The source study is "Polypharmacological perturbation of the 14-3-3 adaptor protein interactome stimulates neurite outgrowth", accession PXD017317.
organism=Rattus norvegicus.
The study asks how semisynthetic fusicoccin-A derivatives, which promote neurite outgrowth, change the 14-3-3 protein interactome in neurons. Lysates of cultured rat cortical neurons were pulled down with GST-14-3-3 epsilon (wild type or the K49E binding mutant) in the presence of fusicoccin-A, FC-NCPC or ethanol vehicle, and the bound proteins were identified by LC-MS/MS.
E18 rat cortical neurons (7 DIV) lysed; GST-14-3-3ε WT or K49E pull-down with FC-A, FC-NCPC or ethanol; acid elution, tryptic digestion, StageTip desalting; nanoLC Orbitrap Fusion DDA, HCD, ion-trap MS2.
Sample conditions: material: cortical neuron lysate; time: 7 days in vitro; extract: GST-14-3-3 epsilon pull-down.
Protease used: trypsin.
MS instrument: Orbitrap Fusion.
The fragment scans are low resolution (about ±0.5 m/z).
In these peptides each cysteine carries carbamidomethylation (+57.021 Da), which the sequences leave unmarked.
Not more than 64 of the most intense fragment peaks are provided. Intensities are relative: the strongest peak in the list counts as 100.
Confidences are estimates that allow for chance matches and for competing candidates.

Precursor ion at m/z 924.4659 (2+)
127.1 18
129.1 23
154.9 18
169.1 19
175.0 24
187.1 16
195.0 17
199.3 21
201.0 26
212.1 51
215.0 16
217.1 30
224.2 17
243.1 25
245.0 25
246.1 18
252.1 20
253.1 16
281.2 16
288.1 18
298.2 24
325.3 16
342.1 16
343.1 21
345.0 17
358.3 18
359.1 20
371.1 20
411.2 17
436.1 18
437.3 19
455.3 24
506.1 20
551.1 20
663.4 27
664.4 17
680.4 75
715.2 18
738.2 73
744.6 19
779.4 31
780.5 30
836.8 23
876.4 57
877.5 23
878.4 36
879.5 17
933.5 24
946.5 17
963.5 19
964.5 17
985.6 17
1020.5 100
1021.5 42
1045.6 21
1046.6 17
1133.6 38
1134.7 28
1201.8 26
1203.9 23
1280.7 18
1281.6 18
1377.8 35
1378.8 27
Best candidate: MGGAGPPFLGSPVPFGGFR
Reliability: high, 99%
Modified residues: none | Calculated monoisotopic mass: 1846.9189 Da | Mass error: -0.9 ppm | Intensity explained: 43% | Bonds covered: 12 of 18 | Source protein: Pygopus 2 (Pygo2, F7FJP2) | Protein's organism: Rattus norvegicus
Matched peaks:
- y(1), 175.0
- b(3), 246.1
- y(4), 436.1
- y(6)-NH3, 663.4
- y(6), 680.4
- b(8), 715.2
- y(14)^2, 738.2
- y(7), 779.4
- y(8), 876.4
- y(8) iso1, 877.5
- y(9)-NH3, 946.5
- y(9), 963.5
- y(10), 1020.5
- y(10) iso1, 1021.5
- y(11), 1133.6
- y(11) iso1, 1134.7
- y(12), 1280.7
- y(12) iso1, 1281.6
- y(13), 1377.8
- y(13) iso1, 1378.8